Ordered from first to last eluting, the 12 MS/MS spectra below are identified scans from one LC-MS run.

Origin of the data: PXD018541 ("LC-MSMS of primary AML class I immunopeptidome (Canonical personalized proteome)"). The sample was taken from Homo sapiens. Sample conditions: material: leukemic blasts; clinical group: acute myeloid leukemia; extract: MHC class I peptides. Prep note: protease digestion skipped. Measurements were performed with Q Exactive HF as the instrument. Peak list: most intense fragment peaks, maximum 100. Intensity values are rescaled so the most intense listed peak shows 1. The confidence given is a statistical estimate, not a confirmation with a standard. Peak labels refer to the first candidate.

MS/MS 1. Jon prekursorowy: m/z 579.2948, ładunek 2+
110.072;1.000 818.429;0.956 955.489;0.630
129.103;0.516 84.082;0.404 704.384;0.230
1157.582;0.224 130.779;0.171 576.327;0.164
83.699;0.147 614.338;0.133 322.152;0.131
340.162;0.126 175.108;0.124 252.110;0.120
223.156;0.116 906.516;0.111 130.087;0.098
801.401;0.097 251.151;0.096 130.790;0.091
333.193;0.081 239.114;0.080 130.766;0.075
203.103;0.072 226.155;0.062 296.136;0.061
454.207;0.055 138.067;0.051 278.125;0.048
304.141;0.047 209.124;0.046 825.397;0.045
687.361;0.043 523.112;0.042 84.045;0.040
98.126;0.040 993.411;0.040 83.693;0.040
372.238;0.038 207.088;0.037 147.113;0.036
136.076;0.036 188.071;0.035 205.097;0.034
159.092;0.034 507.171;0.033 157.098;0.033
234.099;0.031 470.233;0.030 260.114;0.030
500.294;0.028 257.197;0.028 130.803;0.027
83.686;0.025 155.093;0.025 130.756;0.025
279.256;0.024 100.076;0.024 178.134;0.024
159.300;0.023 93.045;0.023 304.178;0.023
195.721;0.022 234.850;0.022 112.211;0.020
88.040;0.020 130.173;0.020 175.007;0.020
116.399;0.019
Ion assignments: y1 +W = 205.097, y2 +K = 333.193, y4 +SR = 576.327, y5 +Q = 704.384, y6 +N = 818.429, y7 +H = 955.489, b2 +TT = 203.103, b3 +H = 340.162, b4 +N = 454.207, b7 +QSR = 825.397, y5-NH3 = 687.361, y6-NH3 = 801.401, b3-H2O = 322.152, a2 = 175.108, prec = 1157.582, int TH = 239.114, int HN = 252.110, int SRK = 372.238, int QSRK = 500.294, immonium Q-NH3 = 84.045, immonium K-NH3 = 84.082, immonium H = 110.072, immonium W = 159.092
Interpretation: TTHNQSRKW - 0.99
Theoretical neutral mass: 1156.5738 Da
Precursor error: +1.1 ppm
Matched intensity: 63%
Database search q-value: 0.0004

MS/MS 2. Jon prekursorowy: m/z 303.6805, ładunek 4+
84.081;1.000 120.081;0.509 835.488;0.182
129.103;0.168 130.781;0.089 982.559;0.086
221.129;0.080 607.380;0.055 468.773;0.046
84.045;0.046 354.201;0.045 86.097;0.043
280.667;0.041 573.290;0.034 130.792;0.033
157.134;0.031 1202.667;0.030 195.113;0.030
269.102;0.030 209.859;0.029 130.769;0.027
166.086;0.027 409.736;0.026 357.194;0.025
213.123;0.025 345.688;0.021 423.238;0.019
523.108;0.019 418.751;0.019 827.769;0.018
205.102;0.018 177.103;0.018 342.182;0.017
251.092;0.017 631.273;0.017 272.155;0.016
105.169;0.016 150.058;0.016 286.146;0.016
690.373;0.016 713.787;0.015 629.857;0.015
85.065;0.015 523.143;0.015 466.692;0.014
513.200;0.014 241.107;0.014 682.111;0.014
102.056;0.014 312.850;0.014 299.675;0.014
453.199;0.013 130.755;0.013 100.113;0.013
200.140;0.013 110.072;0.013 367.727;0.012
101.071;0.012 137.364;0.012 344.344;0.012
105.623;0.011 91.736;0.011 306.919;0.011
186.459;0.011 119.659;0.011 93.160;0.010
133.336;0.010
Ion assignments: y1 +F = 166.086, y3 +RT = 423.238, y5++ +QR = 354.201, y6 +K = 835.488, y7 +F = 982.559, y5-NH3 = 690.373, y5-NH3++ = 345.688, y6-NH3++ = 409.736, b2-NH3 = 213.123, immonium Q-NH3 = 84.045, immonium K-NH3 = 84.081, immonium Q = 101.071, immonium F = 120.081
Interpretation: KTFKQRRTF - 0.99
Theoretical neutral mass: 1210.6935 Da
Precursor error: -0.5 ppm
Matched intensity: 60%
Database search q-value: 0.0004

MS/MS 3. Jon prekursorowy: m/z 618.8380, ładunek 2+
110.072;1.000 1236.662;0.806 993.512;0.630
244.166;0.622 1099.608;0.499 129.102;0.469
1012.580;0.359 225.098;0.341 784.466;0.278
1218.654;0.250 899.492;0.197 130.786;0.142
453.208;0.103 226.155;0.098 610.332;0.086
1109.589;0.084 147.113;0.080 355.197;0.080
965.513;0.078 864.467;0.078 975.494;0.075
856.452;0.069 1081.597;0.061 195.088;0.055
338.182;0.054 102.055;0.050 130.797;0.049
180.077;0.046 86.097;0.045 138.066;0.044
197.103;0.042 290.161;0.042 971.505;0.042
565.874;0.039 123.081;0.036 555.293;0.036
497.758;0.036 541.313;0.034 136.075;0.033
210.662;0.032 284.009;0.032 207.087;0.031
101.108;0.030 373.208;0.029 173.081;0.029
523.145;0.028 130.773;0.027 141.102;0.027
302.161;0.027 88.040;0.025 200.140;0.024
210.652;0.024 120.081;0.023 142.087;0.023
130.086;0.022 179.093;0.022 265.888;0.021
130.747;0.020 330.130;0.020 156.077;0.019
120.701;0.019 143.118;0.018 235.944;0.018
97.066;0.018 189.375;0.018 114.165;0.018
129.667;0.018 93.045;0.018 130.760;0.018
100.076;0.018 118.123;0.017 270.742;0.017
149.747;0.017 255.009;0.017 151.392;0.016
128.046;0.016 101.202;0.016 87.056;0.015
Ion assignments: y1 +K = 147.113, y2 +P = 244.166, y3 +E = 373.208, y7 = 784.466, y8 +D = 899.492, y9 +I = 1012.580, y10 +S = 1099.608, b2 +HS = 225.098, b3 +I = 338.182, b4 +D = 453.208, b8 = 864.467, b9 +E = 993.512, y1-H2O = 129.102, y1-NH3 = 130.086, y2-H2O = 226.155, y3-H2O = 355.197, y10-H2O = 1081.597, b2-H2O = 207.087, b9-H2O = 975.494, a2 = 197.103, a9 = 965.513, prec = 1236.662, immonium L/I = 86.097, immonium D = 88.040, immonium K = 101.108, immonium E = 102.055, immonium H = 110.072
Interpretation: HSIDGRVVEPK - 0.99
Theoretical neutral mass: 1235.6622 Da
Precursor error: -0.6 ppm
Matched intensity: 77%
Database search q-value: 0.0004

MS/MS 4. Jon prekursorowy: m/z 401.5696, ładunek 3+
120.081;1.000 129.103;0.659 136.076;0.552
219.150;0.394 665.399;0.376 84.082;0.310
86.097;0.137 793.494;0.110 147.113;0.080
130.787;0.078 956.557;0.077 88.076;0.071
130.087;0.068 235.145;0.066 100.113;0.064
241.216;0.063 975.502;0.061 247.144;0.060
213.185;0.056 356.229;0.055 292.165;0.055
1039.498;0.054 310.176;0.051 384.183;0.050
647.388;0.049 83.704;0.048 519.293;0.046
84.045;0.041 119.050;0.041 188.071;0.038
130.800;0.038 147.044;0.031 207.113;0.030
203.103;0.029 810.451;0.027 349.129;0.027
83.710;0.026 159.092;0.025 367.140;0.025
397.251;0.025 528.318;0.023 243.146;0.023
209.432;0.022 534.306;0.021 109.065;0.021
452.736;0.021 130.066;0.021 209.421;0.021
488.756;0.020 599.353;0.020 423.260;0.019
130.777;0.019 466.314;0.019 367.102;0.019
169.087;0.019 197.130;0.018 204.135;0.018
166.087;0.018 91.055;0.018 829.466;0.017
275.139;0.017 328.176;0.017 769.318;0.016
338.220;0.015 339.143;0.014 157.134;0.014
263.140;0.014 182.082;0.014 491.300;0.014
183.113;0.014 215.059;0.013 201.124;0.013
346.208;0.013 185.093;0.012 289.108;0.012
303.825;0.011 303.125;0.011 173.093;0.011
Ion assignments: y1 +K = 147.113, y2 +Y = 310.176, y3 +I = 423.260, y6 +GGK = 665.399, y7 +K = 793.494, y7++ = 397.251, y8 +Y = 956.557, y9++ +V = 528.318, b2 +FV = 247.144, y1-H2O = 129.103, y1-NH3 = 130.087, y2-H2O = 292.165, a2 = 219.150, int VY-CO = 235.145, int KGG = 243.146, int VY = 263.140, int GGKI = 356.229, immonium K-NH3 = 84.082, immonium L/I = 86.097, immonium F = 120.081, immonium Y = 136.076
Interpretation: FVYKGGKIYK - 0.99
Theoretical neutral mass: 1201.6859 Da
Precursor error: +0.9 ppm
Matched intensity: 72%
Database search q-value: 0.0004

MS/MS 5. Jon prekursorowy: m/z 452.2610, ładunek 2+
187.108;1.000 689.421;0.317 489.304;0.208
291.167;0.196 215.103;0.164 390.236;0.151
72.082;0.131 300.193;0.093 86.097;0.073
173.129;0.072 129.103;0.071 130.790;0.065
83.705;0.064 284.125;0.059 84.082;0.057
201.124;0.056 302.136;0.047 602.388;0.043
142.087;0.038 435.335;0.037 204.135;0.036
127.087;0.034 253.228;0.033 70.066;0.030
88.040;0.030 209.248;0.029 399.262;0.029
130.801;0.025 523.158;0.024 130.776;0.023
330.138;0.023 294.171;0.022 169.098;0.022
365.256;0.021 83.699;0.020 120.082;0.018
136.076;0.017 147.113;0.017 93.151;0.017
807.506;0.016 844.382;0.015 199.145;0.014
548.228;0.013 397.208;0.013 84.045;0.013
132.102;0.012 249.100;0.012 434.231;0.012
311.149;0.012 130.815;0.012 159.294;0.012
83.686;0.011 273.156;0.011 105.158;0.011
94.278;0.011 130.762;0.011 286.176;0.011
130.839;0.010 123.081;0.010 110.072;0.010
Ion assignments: y1 +K = 147.113, y2 +G = 204.135, y3 +S = 291.167, y4 +V = 390.236, y5 +V = 489.304, y6 +I = 602.388, y7 +S = 689.421, b2 +DV = 215.103, b3 +S = 302.136, y1-H2O = 129.103, y3-H2O = 273.156, b3-H2O = 284.125, b4-H2O = 397.208, a1 = 88.040, a2 = 187.108, int SI-CO = 173.129, int VV = 199.145, int SI = 201.124, int VVS = 286.176, int VSI = 300.193, int VSIV = 399.262, immonium V = 72.082, immonium K-NH3 = 84.082, immonium L/I = 86.097
Interpretation: DVSIVVSGK - 0.99
Theoretical neutral mass: 902.5073 Da
Precursor error: +0.2 ppm
Matched intensity: 79%
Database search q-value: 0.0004

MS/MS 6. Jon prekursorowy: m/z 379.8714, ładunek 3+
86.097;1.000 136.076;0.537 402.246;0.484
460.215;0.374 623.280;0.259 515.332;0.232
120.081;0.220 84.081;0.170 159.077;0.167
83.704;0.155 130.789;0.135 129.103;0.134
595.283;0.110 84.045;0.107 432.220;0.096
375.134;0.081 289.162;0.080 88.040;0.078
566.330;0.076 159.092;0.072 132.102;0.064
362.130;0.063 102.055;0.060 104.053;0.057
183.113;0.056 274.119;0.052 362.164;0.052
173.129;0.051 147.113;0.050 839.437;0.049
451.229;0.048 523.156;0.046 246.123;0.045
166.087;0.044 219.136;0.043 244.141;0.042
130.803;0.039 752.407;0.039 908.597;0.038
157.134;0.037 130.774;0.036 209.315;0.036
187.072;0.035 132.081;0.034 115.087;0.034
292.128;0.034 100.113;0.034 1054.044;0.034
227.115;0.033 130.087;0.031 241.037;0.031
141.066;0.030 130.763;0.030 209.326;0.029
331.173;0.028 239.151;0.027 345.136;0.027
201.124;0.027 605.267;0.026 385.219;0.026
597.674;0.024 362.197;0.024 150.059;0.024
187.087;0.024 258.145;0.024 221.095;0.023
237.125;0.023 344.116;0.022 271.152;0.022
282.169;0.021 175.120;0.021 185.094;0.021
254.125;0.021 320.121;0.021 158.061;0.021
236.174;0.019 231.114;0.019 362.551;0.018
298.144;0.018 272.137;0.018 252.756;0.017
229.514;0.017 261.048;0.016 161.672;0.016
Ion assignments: y1 +L = 132.102, y3 +NR = 402.246, y4 +L = 515.332, b2 +SR = 244.141, b3 +S = 331.173, b4 +E = 460.215, b5 +Y = 623.280, y3-NH3 = 385.219, b2-NH3 = 227.115, b5-H2O = 605.267, a4 = 432.220, a5 = 595.283, int NR = 271.152, immonium E-H2O = 84.045, immonium L/I = 86.097, immonium E = 102.055, immonium Y = 136.076
Interpretation: SRSEYLNRL - 0.99
Theoretical neutral mass: 1136.5938 Da
Precursor error: -1.3 ppm
Matched intensity: 53%
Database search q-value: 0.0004

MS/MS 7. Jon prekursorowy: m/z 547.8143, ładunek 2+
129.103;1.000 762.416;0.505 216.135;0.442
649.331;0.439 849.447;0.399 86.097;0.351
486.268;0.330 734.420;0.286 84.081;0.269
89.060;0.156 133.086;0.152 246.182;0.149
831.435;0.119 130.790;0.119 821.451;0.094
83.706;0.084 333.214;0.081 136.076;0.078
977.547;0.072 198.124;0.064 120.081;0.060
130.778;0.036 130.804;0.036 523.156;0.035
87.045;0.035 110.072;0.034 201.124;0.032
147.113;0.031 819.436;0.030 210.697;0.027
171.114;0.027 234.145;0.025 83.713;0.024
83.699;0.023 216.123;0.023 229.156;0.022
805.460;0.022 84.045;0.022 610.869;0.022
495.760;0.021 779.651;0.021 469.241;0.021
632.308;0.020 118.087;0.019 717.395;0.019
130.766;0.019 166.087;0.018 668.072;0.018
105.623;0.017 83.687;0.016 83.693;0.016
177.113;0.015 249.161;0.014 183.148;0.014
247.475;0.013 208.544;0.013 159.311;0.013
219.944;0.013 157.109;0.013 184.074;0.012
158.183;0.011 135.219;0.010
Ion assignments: y1 +V = 118.087, y2 +K = 246.182, y3 +S = 333.214, b4 = 486.268, b5 +Y = 649.331, b6 +I = 762.416, b7 +S = 849.447, b8 +K = 977.547, y2-NH3 = 229.156, b4-NH3 = 469.241, b5-NH3 = 632.308, b7-H2O = 831.435, a6 = 734.420, a7 = 821.451, int SK-H2O = 198.124, int IS = 201.124, int SK = 216.135, immonium K-NH3 = 84.081, immonium L/I = 86.097, immonium Y = 136.076
Interpretation: RLTDYISKV - 0.99
Theoretical neutral mass: 1093.6132 Da
Precursor error: +0.8 ppm
Matched intensity: 62%
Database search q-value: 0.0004

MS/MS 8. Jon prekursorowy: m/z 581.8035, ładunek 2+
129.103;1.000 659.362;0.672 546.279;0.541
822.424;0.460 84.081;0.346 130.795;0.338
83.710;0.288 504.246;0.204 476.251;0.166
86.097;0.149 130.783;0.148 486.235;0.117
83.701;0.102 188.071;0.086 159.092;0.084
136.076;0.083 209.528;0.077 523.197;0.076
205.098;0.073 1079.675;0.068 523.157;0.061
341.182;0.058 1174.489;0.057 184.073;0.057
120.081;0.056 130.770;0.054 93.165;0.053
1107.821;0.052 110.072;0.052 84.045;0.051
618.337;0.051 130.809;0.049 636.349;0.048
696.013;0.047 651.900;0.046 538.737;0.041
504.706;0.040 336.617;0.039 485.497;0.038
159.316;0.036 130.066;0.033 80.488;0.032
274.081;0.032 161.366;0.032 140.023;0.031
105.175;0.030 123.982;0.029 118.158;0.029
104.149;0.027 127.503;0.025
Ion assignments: y1 +W = 205.098, y4 +GRQ = 546.279, y5 +L = 659.362, y6 +Y = 822.424, b3 +[Gln->pyro-Glu]-QTK = 341.182, b4 +Y = 504.246, b4-H2O = 486.235, a1 = 84.045, a4 = 476.251, immonium K-NH3 = 84.081, immonium L/I = 86.097, immonium Y = 136.076, immonium W = 159.092
Interpretation: [Gln->pyro-Glu]-QTKYLGRQW - 0.99
Theoretical neutral mass: 1161.5931 Da
Precursor error: -0.6 ppm
Matched intensity: 47%
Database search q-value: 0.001

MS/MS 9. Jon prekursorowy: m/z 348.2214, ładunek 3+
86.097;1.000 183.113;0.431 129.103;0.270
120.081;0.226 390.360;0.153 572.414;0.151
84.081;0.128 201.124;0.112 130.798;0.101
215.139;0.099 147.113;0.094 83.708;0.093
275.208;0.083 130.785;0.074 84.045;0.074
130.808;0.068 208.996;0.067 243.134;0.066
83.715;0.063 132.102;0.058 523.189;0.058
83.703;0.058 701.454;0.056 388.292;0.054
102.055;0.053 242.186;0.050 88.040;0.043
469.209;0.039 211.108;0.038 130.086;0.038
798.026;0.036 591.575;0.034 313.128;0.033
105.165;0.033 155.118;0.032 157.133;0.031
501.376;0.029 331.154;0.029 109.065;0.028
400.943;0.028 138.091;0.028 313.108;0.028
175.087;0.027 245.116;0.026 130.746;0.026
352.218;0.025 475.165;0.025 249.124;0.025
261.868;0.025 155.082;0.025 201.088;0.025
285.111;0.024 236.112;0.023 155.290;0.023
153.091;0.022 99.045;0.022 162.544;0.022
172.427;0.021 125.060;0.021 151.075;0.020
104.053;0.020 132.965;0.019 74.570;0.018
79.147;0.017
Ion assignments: y1 +K = 147.113, y2 +K = 275.208, y3 +L = 388.292, y4 +L = 501.376, y5 +A = 572.414, y6 +E = 701.454, y1-H2O = 129.103, y1-NH3 = 130.086, b2-H2O = 211.108, a1 = 102.055, a2 = 201.124, immonium E-H2O = 84.045, immonium K-NH3 = 84.081, immonium L/I = 86.097
Interpretation: EVIEALLKK - 0.99
Theoretical neutral mass: 1041.6434 Da
Precursor error: -1.0 ppm
Matched intensity: 46%
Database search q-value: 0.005

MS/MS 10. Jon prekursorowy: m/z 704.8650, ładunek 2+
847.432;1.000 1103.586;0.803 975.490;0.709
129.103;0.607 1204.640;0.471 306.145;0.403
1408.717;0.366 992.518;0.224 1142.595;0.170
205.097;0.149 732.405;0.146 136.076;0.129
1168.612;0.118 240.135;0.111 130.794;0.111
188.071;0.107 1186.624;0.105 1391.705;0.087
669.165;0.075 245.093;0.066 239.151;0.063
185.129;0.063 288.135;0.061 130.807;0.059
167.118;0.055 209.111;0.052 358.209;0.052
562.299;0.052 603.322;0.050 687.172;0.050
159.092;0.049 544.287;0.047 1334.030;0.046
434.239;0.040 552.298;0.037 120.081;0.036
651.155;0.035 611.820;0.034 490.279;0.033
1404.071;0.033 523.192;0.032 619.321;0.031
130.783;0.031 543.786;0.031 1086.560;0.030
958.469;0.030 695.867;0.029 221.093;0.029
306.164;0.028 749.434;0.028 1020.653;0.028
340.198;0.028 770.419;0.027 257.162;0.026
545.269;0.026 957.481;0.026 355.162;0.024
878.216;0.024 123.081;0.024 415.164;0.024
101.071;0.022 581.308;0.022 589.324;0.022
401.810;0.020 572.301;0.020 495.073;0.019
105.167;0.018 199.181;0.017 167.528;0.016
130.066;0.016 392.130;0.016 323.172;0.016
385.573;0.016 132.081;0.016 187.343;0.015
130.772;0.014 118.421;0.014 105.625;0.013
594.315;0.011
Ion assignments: y1 +W = 205.097, y2 +T = 306.145, y3 +K = 434.239, y4 +Q = 562.299, b2 +YG = 221.093, b4 +IR = 490.279, b5 +E = 619.321, b6 +L = 732.405, b7 +D = 847.432, b8 +Q = 975.490, b9 +K = 1103.586, b9++ = 552.298, b10 +T = 1204.640, y2-H2O = 288.135, y4-H2O = 544.287, y4-NH3 = 545.269, b8-H2O = 957.481, b8-NH3 = 958.469, b9-NH3 = 1086.560, b9-NH3++ = 543.786, b10-H2O = 1186.624, prec-H2O++ = 695.867, prec = 1408.717, int QK = 257.162, int QKT-H2O = 340.198, int QKT = 358.209, immonium Q = 101.071, immonium Y = 136.076, immonium W = 159.092
Interpretation: YGIRELDQKTW - 0.99
Theoretical neutral mass: 1407.7147 Da
Precursor error: +0.6 ppm
Matched intensity: 64%
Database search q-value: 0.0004

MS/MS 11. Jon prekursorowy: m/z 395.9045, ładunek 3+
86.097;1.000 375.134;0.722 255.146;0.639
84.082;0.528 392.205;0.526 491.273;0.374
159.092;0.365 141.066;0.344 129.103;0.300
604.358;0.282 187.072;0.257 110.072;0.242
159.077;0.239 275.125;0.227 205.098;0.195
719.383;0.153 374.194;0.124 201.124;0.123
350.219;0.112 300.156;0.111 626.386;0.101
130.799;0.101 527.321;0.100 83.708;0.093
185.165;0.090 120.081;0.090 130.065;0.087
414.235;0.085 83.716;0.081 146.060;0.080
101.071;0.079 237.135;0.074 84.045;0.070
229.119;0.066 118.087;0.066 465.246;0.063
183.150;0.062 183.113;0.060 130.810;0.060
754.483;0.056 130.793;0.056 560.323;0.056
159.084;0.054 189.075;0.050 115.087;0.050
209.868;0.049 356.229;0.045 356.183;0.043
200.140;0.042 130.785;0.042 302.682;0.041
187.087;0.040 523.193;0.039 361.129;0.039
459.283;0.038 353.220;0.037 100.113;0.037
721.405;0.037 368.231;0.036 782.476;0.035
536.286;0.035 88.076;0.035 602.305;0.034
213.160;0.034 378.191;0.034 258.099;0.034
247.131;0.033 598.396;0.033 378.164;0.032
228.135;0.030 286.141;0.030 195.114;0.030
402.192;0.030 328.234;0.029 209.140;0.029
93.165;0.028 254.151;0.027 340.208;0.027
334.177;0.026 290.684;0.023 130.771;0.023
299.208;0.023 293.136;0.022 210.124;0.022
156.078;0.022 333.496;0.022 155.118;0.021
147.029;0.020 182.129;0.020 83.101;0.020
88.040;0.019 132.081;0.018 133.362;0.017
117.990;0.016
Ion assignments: y1 +W = 205.098, y4 +KQV = 560.323, b2 +KA = 200.140, b3 +V = 299.208, b4 +D = 414.235, b5 +I = 527.321, b6 +V = 626.386, b7 +K = 754.483, y1-H2O = 187.087, b2-H2O = 182.129, b2-NH3 = 183.113, a6 = 598.396, int AVD = 286.141, int VKQ = 356.229, immonium Q-NH3 = 84.045, immonium K-NH3 = 84.082, immonium L/I = 86.097, immonium D = 88.040, immonium Q = 101.071, immonium W = 159.092
Interpretation: KAVDIVKQVW - 0.99
Theoretical neutral mass: 1184.6917 Da
Precursor error: -0.1 ppm
Matched intensity: 29%
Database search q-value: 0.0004

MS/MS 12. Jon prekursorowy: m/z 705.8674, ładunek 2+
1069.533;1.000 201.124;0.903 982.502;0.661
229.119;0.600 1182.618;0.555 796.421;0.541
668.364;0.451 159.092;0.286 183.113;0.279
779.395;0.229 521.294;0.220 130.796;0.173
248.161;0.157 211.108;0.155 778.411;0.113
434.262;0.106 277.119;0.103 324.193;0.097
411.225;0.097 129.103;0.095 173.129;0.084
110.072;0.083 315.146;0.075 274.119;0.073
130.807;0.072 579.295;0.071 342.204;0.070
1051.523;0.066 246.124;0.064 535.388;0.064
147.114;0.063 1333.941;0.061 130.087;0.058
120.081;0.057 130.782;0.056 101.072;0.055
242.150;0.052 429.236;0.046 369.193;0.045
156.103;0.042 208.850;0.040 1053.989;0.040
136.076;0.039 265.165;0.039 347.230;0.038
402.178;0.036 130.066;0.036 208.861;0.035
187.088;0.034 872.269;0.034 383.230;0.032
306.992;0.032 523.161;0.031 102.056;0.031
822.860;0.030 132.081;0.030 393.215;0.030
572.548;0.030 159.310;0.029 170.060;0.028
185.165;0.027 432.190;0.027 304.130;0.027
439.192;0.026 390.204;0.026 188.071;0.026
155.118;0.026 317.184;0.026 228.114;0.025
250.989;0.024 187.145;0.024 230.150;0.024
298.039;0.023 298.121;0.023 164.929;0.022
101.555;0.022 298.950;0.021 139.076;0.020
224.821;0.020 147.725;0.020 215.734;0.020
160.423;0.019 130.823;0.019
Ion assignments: y1 +K = 147.114, y2 +T = 248.161, y3 +V = 347.230, y4 +S = 434.262, y5 +S = 521.294, y6 +F = 668.364, y7 +Q = 796.421, y8 +W = 982.502, y9 +S = 1069.533, y10 +L = 1182.618, b2 +EV = 229.119, b3 +L = 342.204, b4 +S = 429.236, y1-H2O = 129.103, y1-NH3 = 130.087, y2-H2O = 230.150, y7-H2O = 778.411, y7-NH3 = 779.395, y7-NH3++ = 390.204, y9-H2O = 1051.523, b2-H2O = 211.108, b3-H2O = 324.193, b4-H2O = 411.225, a1 = 102.056, a2 = 201.124, int SW-CO = 246.124, int SW = 274.119, int WQ = 315.146, int SWQ = 402.178, immonium Q = 101.072, immonium F = 120.081, immonium W = 159.092
Interpretation: EVLSWQFSSVTK - 0.99
Theoretical neutral mass: 1409.7191 Da
Precursor error: +0.8 ppm
Matched intensity: 76%
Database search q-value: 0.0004